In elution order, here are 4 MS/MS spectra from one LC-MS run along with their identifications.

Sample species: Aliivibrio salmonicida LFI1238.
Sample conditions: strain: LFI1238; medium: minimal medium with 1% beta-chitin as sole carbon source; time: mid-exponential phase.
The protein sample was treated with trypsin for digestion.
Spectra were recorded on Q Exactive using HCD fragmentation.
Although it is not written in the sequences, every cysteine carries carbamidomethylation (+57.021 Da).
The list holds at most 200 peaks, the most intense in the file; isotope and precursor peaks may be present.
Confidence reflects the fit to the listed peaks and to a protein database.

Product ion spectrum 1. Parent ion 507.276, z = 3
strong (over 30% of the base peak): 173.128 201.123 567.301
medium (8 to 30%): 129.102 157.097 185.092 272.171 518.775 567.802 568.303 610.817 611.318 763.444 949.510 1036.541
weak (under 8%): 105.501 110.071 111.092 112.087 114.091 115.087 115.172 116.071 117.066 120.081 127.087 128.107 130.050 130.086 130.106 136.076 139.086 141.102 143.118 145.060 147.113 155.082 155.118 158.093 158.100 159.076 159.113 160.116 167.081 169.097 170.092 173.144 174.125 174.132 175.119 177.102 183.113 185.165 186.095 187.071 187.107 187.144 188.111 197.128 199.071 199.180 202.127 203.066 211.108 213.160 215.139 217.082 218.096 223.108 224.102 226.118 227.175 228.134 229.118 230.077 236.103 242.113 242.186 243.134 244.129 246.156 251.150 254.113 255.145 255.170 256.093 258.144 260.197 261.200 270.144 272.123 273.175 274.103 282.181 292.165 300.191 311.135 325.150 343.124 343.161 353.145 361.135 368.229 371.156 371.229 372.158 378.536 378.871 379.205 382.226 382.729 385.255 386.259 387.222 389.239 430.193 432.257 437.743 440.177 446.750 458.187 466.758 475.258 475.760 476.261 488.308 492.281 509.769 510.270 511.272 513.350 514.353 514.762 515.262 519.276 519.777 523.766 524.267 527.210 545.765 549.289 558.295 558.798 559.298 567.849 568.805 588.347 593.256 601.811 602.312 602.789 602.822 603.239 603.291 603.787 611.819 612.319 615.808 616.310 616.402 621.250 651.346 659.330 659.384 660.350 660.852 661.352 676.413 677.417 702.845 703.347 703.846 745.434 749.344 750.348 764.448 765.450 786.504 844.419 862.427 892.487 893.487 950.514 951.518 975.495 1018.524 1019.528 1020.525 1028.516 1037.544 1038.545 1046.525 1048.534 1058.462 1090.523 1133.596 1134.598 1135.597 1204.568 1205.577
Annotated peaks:
175.119  y1
272.171  y2
385.255  y3
513.350  y4
676.413  y5
763.444  y6
382.226  y6 2+
892.487  y7
446.750  y7 2+
949.510  y8
475.258  y8 2+
1036.541  y9
518.775  y9 2+
1133.596  y10
567.301  y10 2+
610.817  y11 2+
660.350  y12 2+
201.123  b2
300.191  b3
387.222  b4
158.093  y1-NH3
255.145  y2-NH3
368.229  y3-NH3
659.384  y5-NH3
745.434  y6-H2O
437.743  y7-H2O 2+
1018.524  y9-H2O
509.769  y9-H2O 2+
558.295  y10-H2O 2+
601.811  y11-H2O 2+
651.346  y12-H2O 2+
183.113  b2-H2O
282.181  b3-H2O
173.128  a2
117.066  internal SG-CO
145.060  internal SG
157.097  internal SP-CO
159.076  internal GE-CO
159.113  internal VS-CO
167.081  internal SP-H2O
169.097  internal VS-H2O
185.092  internal SP
185.165  internal LV-CO
187.071  internal GE
187.107  internal VS
199.071  internal ES-H2O
213.160  internal LV
217.082  internal ES
224.102  internal PSG-H2O
242.113  internal PSG
242.186  internal KL
254.113  internal SPS-H2O
256.093  internal SGE-H2O
272.123  internal SPS
274.103  internal SGE
292.165  internal YK
361.135  internal SGES
371.156  internal PSGE
458.187  internal PSGES
492.281  internal SYKL
621.250  internal PSGESY
112.087  R-NH3 immonium
136.076  Y immonium
158.100  internal SP-CO iso1
160.116  internal VS-CO iso1
174.132  a2 iso1
186.095  internal SP iso1
188.111  internal VS iso1
202.127  b2 iso1
273.175  y2 iso1
372.158  internal PSGE iso1
382.729  y6 2+ iso1
386.259  y3 iso1
475.760  y8 2+ iso1
476.261  y8 2+ iso2
510.270  y9-H2O 2+ iso1
514.353  y4 iso1
519.276  y9 2+ iso1
519.777  y9 2+ iso2
558.798  y10-H2O 2+ iso1
559.298  y10-H2O 2+ iso2
567.802  y10 2+ iso1
568.303  y10 2+ iso2
568.805  y10 2+ iso3
602.312  y11-H2O 2+ iso1
611.318  y11 2+ iso1
611.819  y11 2+ iso2
612.319  y11 2+ iso3
660.852  y12 2+ iso1
661.352  y12 2+ iso2
677.417  y5 iso1
764.448  y6 iso1
765.450  y6 iso2
893.487  y7 iso1
950.514  y8 iso1
951.518  y8 iso2
1019.528  y9-H2O iso1
1020.525  y9-H2O iso2
1037.544  y9 iso1
1038.545  y9 iso2
1134.598  y10 iso1
1135.597  y10 iso2
Putative IDs:
1) SLVSPSGESYKLPR (99%)
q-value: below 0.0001
Protein's organism: Aliivibrio salmonicida
Order not fixed by the main ion series: S1-L2

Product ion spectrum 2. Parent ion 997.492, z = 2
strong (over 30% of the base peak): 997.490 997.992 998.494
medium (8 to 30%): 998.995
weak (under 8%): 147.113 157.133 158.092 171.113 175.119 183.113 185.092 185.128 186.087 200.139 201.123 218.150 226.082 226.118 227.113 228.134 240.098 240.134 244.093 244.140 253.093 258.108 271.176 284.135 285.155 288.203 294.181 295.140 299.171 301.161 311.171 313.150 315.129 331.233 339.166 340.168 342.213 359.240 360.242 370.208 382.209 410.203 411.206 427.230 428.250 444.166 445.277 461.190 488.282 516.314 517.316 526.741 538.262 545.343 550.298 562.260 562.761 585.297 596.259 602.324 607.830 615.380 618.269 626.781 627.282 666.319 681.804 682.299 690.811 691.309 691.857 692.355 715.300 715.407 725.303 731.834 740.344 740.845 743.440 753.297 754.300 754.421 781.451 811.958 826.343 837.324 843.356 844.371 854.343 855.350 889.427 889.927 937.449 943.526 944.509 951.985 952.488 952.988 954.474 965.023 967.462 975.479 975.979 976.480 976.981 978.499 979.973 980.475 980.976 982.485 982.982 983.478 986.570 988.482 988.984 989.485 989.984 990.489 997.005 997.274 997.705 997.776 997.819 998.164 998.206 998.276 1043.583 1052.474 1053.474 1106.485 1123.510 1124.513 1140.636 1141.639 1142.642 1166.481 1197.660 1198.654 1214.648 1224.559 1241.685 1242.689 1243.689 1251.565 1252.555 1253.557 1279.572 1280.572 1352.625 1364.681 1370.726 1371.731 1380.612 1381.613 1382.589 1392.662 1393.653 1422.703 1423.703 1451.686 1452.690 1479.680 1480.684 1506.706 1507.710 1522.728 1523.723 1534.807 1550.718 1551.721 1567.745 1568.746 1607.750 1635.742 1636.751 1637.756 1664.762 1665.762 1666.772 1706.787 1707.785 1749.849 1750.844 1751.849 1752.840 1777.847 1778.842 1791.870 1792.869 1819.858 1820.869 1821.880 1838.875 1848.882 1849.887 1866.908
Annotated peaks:
175.119  y1
288.203  y2
359.240  y3
488.282  y4
602.324  y5
715.407  y6
986.570  y9
1043.583  y10
1140.636  y11
1241.685  y12
1370.726  y13
1750.844  y16
244.140  b2
301.161  b3
461.190  b4
753.297  b6
854.343  b7
1166.481  b11
1279.572  b12
1392.662  b13
1506.706  b14
1635.742  b15
1706.787  b16
1819.858  b17
158.092  y1-NH3
271.176  y2-NH3
342.213  y3-NH3
585.297  y5-NH3
227.113  b2-NH3
284.135  b3-NH3
444.166  b4-NH3
837.324  b7-NH3
725.303  a6
1607.750  a15
1791.870  a17
988.482  prec-H2O 2+
988.984  prec-NH3 2+
997.490  prec 2+
313.150  internal TPGG
315.129  internal NEA
360.242  y3 iso1
754.300  b6 iso1
855.350  b7 iso1
989.485  prec-NH3 2+ iso1
989.984  prec-NH3 2+ iso2
990.489  prec-NH3 2+ iso3
1141.639  y11 iso1
1142.642  y11 iso2
1242.689  y12 iso1
1243.689  y12 iso2
1280.572  b12 iso1
1371.731  y13 iso1
1507.710  b14 iso1
1636.751  b15 iso1
1637.756  b15 iso2
1707.785  b16 iso1
1751.849  y16 iso1
1752.840  y16 iso2
1792.869  a17 iso1
1820.869  b17 iso1
1821.880  b17 iso2
Putative IDs:
1) SRGCYETPGGTIINEALR (99%)
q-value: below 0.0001
Protein's organism: Aliivibrio salmonicida
Order not fixed by the main ion series: S1-R2, G10-T11

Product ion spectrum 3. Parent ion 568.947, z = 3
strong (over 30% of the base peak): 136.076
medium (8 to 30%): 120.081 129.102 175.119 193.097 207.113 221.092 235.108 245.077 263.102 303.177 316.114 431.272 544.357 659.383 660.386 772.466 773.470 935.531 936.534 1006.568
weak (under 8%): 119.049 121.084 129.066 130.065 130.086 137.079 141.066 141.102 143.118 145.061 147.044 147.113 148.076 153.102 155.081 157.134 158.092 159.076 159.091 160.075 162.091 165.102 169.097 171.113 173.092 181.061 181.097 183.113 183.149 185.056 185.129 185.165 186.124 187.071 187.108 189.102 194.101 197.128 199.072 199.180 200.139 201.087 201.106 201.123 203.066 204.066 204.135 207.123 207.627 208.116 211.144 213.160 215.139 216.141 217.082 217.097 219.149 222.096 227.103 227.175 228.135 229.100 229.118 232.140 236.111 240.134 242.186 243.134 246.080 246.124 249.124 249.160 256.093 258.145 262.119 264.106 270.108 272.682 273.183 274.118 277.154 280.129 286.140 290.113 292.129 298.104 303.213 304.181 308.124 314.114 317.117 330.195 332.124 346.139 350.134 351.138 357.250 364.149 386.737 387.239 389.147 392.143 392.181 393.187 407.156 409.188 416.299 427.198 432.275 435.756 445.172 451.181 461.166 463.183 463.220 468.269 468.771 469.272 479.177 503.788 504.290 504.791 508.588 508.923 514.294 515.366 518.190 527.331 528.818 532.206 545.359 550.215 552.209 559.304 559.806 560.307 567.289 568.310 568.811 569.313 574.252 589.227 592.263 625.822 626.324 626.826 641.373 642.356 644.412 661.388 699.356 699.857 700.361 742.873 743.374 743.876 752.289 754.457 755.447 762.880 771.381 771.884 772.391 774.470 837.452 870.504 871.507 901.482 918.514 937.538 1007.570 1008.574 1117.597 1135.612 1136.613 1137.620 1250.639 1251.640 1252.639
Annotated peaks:
175.119  y1
232.140  y2
303.177  y3
431.272  y4
544.357  y5
272.682  y5 2+
659.383  y6
330.195  y6 2+
772.466  y7
386.737  y7 2+
935.531  y8
468.269  y8 2+
1006.568  y9
503.788  y9 2+
1135.612  y10
1250.639  y11
625.822  y11 2+
699.356  y12 2+
742.873  y13 2+
771.381  y14 2+
221.092  b2
308.124  b3
158.092  y1-NH3
527.331  y5-NH3
641.373  y6-H2O
642.356  y6-NH3
754.457  y7-H2O
755.447  y7-NH3
1117.597  y10-H2O
559.304  y10-H2O 2+
290.113  b3-H2O
552.209  b5-H2O
752.289  b7-H2O
193.097  a2
280.129  a3
129.066  internal AG
145.061  internal GS
173.092  internal EA-CO
200.139  internal KA
201.087  internal EA
201.123  internal LD-CO
207.113  internal SF-CO
217.082  internal DE-CO
217.097  internal SF-H2O
229.118  internal LD
235.108  internal SF
242.186  internal LK
245.077  internal DE
249.160  internal YL-CO
263.102  internal FD
274.118  internal GSF-H2O
277.154  internal YL
292.129  internal GSF
298.104  internal DEA-H2O
316.114  internal DEA
332.124  internal SFD-H2O
346.139  internal EAY-H2O
350.134  internal SFD
364.149  internal EAY
392.143  internal FDE
392.181  internal YLD
407.156  internal GSFD
463.183  internal FDEA
463.220  internal AYLD
479.177  internal SFDE
120.081  F immonium
136.076  Y immonium
121.084  F immonium iso1
137.079  Y immonium iso1
194.101  a2 iso1
208.116  internal SF-CO iso1
222.096  b2 iso1
236.111  internal SF iso1
246.080  internal DE iso1
264.106  internal FD iso1
273.183  y5 2+ iso1
304.181  y3 iso1
317.117  internal DEA iso1
351.138  internal SFD iso1
387.239  y7 2+ iso1
393.187  internal YLD iso1
432.275  y4 iso1
468.771  y8 2+ iso1
469.272  y8 2+ iso2
504.290  y9 2+ iso1
504.791  y9 2+ iso2
545.359  y5 iso1
559.806  y10-H2O 2+ iso1
560.307  y10-H2O 2+ iso2
626.324  y11 2+ iso1
626.826  y11 2+ iso2
660.386  y6 iso1
661.388  y6 iso2
699.857  y12 2+ iso1
700.361  y12 2+ iso2
743.374  y13 2+ iso1
743.876  y13 2+ iso2
771.884  y14 2+ iso1
772.391  y14 2+ iso2
773.470  y7 iso1
774.470  y7 iso2
936.534  y8 iso1
937.538  y8 iso2
1007.570  y9 iso1
1008.574  y9 iso2
1136.613  y10 iso1
1137.620  y10 iso2
1251.640  y11 iso1
1252.639  y11 iso2
Putative IDs:
1) YGSFDEAYLDLKAGR (99%)
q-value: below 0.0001
Protein's organism: Aliivibrio salmonicida
Order not fixed by the main ion series: none

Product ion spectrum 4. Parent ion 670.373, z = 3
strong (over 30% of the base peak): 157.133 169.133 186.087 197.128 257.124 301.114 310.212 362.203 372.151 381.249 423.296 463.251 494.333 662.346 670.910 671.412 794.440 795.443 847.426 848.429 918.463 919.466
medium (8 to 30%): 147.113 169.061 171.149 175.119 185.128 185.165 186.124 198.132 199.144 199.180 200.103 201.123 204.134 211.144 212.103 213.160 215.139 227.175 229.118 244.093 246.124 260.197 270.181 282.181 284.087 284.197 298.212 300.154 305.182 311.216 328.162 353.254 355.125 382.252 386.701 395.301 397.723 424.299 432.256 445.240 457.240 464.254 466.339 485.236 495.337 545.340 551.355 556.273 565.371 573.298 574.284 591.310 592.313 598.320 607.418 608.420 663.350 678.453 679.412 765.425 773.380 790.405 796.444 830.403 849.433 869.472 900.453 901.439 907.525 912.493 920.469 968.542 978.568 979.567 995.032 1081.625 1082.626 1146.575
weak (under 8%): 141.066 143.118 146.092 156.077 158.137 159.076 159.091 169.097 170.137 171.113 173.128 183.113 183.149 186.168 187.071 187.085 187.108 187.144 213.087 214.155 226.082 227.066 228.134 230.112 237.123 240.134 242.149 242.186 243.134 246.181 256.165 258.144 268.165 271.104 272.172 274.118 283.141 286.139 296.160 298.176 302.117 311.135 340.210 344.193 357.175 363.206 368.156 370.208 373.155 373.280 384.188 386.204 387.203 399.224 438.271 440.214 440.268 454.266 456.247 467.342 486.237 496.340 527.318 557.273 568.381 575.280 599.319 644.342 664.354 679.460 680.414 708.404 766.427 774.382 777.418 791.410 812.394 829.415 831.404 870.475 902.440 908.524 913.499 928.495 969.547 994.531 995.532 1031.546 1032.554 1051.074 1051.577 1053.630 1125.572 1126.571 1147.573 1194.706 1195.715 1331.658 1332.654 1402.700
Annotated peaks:
147.113  y1
204.134  y2
305.182  y3
362.203  y4
463.251  y5
591.310  y6
296.160  y6 2+
662.346  y7
790.405  y8
847.426  y9
918.463  y10
1031.546  y11
1146.575  y12
1331.658  y14
1402.700  y15
185.128  b2
282.181  b3
381.249  b4
494.333  b5
607.418  b6
678.453  b7
978.568  b10
186.124  y2-H2O
187.108  y2-NH3
344.193  y4-H2O
445.240  y5-H2O
573.298  y6-H2O
574.284  y6-NH3
644.342  y7-H2O
773.380  y8-NH3
386.701  y8-H2O 2+
829.415  y9-H2O
830.403  y9-NH3
900.453  y10-H2O
901.439  y10-NH3
157.133  a2
353.254  a4
466.339  a5
141.066  internal TG-H2O
159.076  internal TG
169.133  internal PV-CO
183.149  internal LP-CO
185.165  internal VL-CO
186.087  internal GQ
197.128  internal PV
200.103  internal QA
201.123  internal DI-CO
211.144  internal LP
212.103  internal QT-H2O
213.160  internal VL
229.118  internal DI
230.112  internal QT
242.149  internal LAG
244.093  internal QD
257.124  internal AGQ
298.212  internal LLA
300.154  internal DIA
301.114  internal GQD
310.212  internal LPV
328.162  internal QAQ
357.175  internal QDI
370.208  internal LAGQ
372.151  internal AGQD
423.296  internal LPVL
551.355  internal PVLLAG
158.137  a2 iso1
170.137  internal PV-CO iso1
186.168  internal VL-CO iso1
198.132  internal PV iso1
302.117  internal GQD iso1
311.216  internal LPV iso1
363.206  y4 iso1
373.155  internal AGQD iso1
382.252  b4 iso1
387.203  y8-H2O 2+ iso1
424.299  internal LPVL iso1
464.254  y5 iso1
467.342  a5 iso1
495.337  b5 iso1
496.340  b5 iso2
592.313  y6 iso1
608.420  b6 iso1
663.350  y7 iso1
664.354  y7 iso2
679.460  b7 iso1
774.382  y8-NH3 iso1
791.410  y8 iso1
831.404  y9-NH3 iso1
848.429  y9 iso1
849.433  y9 iso2
902.440  y10-NH3 iso1
919.466  y10 iso1
920.469  y10 iso2
979.567  b10 iso1
1032.554  y11 iso1
1147.573  y12 iso1
1332.654  y14 iso1
Putative IDs:
1) ALPVLLAGQDIAGQAQTGTGK (99%)
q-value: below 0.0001
Protein's organism: Aliivibrio salmonicida
Order not fixed by the main ion series: A1-L2, G8-Q9
Apparently also in the isolation window: LLRDELEVLLK (2+, m/z 670.91): b2 227.175, y2 260.197, y3 373.280, b7 869.472, b8 968.542, b9 1081.625, b10 1194.706